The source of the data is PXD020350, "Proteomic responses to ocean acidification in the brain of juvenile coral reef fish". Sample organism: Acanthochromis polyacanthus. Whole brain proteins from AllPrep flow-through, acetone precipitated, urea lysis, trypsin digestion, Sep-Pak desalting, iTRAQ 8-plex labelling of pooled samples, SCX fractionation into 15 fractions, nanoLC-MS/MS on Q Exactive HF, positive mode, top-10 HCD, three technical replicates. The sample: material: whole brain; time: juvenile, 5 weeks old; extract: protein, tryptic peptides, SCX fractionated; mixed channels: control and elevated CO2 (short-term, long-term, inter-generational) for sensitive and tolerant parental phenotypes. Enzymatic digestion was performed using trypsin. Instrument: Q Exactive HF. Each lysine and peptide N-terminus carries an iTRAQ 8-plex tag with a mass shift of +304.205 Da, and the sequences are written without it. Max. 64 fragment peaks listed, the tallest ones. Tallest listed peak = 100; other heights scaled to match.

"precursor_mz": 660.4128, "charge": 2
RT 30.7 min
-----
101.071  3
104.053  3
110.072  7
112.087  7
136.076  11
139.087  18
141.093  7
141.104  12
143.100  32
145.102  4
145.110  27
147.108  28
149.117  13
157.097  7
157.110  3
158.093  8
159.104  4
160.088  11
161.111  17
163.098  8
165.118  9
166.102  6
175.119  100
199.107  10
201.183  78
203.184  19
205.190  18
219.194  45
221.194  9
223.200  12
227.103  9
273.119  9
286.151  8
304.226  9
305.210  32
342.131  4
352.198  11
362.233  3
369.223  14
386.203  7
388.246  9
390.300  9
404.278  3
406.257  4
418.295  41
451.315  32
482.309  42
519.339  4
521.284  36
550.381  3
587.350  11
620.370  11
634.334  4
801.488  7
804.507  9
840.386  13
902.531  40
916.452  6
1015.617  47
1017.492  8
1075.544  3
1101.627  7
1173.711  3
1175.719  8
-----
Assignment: ITTIAILDR
Reliability: 99%
Alternatives: none in contention
Mods: only the fixed ones
Calculated mass: 1318.8127 Da
Precursor mass error: -1.3 ppm
Bond coverage: 5 of 8
From protein: Cadherin 2 (A0A3Q1GW42)
Residues whose order the peaks leave open: T3-I4, I6-D8
Ion assignments: [(112.087, "imm R-NH3"), (157.110, "y1-H2O"), (158.093, "y1-NH3"), (175.119, "y1"), (273.119, "y2-NH3"), (305.210, "intact tag"), (386.203, "y3-NH3"), (390.300, "a1"), (418.295, "b1"), (519.339, "b2"), (587.350, "y5"), (801.488, "y7"), (804.507, "b5"), (902.531, "y8")]